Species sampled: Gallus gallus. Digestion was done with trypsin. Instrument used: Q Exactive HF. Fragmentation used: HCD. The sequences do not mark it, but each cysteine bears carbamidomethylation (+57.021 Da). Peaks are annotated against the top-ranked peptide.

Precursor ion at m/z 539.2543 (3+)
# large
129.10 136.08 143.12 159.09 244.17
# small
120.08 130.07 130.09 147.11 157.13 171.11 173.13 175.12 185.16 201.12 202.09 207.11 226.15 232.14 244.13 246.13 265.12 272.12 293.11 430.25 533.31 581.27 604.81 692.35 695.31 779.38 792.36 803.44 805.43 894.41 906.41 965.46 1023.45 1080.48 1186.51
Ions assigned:
129.10	y1-H2O+
130.09	y1-NH3+
136.08	immonium Y
147.11	y1+
159.09	immonium W
207.11	y3-NH3++
226.15	y2-H2O+
244.17	y2+
265.12	a2+
293.11	b2+
430.25	y3+
604.81	y10++
1186.51	b10+
Potential peptides: {"YEDHRLEGADWPK": "probable, 90%"}
Modified residues: none
Elemental formula: C72H102N20O23
Error: -1.0 ppm
Explained intensity: 58%
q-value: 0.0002
Source protein: Hematopoietic prostaglandin D synthase (HPGDS, O73888)
Protein positions: 29-41
Neutral mass: 1614.741 Da